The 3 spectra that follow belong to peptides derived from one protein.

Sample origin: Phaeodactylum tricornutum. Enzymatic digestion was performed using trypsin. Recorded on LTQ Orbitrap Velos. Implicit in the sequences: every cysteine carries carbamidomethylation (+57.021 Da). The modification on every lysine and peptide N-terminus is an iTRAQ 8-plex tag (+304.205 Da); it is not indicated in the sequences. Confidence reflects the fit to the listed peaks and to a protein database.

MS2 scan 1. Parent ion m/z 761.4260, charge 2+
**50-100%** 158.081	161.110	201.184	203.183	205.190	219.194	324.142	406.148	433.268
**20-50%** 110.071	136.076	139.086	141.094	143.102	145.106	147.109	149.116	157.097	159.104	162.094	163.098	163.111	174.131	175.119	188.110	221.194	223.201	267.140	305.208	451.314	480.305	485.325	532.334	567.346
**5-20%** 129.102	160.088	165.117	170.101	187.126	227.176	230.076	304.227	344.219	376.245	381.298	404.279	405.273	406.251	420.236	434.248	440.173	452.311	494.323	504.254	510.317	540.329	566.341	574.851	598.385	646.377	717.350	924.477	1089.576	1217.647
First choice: QVNDYFK
Probability correct: 98%
Ion assignments: y1 (451.31); y2 (598.39); y6 (1089.58); b1 (433.27); b2 (532.33); b3 (646.38); b5 (924.48); a1 (405.27); imm(Y) (136.08); whole tag (305.21)

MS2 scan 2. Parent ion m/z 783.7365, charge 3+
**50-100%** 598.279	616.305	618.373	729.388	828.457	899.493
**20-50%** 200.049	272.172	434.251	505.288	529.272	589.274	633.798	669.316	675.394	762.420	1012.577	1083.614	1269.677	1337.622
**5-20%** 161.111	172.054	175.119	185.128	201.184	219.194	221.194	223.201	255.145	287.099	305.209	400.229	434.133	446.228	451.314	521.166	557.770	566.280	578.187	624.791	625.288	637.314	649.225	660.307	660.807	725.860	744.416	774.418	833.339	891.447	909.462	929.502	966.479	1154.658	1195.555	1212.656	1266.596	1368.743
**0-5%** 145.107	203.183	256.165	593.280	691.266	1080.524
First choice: EALGSM(ox)GNDAALAVLSEQPR
Probability correct: 99%
Ion assignments: y1 (175.12); y2 (272.17); y3 (400.23); y4 (529.27); y5 (616.31); y6 (729.39); y7 (828.46); y8 (899.49); y9 (1012.58); y10 (1083.61); y11 (1154.66); y12 (1269.68); b1 (434.25); b2 (505.29); b3 (618.37); b4 (675.39); b5 (762.42); b6 (909.46); b7 (966.48); b8 (1080.52); b9 (1195.56); b10 (1266.60); b11 (1337.62); y2-17 (255.15); b5-18 (744.42); b6-18 (891.45); int(AL) (185.13); int(AAL) (256.17); int(GND) (287.10); int(M(ox)GND) (434.13)

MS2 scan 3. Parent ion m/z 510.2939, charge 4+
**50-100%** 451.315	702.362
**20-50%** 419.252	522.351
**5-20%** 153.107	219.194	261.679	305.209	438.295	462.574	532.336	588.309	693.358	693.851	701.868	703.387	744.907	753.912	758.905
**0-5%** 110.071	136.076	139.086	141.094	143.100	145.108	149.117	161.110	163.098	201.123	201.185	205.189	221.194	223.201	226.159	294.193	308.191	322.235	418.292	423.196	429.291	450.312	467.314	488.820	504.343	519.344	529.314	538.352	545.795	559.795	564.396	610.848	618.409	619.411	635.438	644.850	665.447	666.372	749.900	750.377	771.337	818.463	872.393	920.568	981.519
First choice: NLTGQYHGLDIAK
Probability correct: 99%
Ion assignments: y1 (451.32); y1^2 (226.16); y2 (522.35); y2^2 (261.68); y3 (635.44); y6 (920.57); y7^2 (529.31); y8^2 (610.85); y10^2 (703.39); y11^2 (753.91); b1 (419.25); b2 (532.34); b5 (818.46); b6 (981.52); b7^2 (559.80); b8^2 (588.31); b9^2 (644.85); b10^2 (702.36); b11^2 (758.91); y3-17 (618.41); y9-17^2 (666.37); y11-18^2 (744.91); b10-18^2 (693.36); b10-17^2 (693.85); b11-18^2 (749.90); b11-17^2 (750.38); a2 (504.34); int(HGLD) (423.20); imm(H) (110.07); imm(Y) (136.08); whole tag (305.21)

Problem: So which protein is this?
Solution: glutamate synthase (ferredoxin) (GltX, B7GAZ5).